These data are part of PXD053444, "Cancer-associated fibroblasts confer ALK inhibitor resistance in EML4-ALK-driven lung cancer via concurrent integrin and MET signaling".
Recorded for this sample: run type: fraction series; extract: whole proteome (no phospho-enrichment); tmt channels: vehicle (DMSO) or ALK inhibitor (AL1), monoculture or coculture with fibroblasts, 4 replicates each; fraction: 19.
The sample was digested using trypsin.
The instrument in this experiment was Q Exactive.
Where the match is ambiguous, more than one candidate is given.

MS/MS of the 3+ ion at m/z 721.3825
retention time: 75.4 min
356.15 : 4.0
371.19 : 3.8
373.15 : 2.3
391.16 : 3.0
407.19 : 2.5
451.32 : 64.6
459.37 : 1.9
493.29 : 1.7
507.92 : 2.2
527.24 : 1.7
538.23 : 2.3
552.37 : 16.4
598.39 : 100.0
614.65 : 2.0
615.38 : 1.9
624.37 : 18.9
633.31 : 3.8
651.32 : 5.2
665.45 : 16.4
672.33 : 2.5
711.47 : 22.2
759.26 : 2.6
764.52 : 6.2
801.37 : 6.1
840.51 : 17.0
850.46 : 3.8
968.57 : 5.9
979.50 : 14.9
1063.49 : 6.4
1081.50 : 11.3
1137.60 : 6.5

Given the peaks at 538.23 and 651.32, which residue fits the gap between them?
The residue mass of leucine or isoleucine (L/I) is 113.08, which matches the gap of 113.09.

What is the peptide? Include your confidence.
M[Oxidation]AATFIGNSTAIQELFK[TMTpro]
Est. probability: 90%
Also possible: none

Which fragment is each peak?
451.32 y1; 598.39 y2; 711.47 y3; 840.51 y4; 968.57 y5; 391.16 b4; 538.23 b5; 651.32 b6; 1081.50 b11; 373.15 b4-H2O; 633.31 b6-H2O; 1063.49 b11-H2O; 371.19 int. IQE

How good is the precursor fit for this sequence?
Since the calculated m/z is 721.3877, the error works out to -7.3 ppm.

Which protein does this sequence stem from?
Tubulin beta-4A chain (TUBB4A, P04350), residues 363 to 379.

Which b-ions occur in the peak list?
b4, b5, b6 and b11.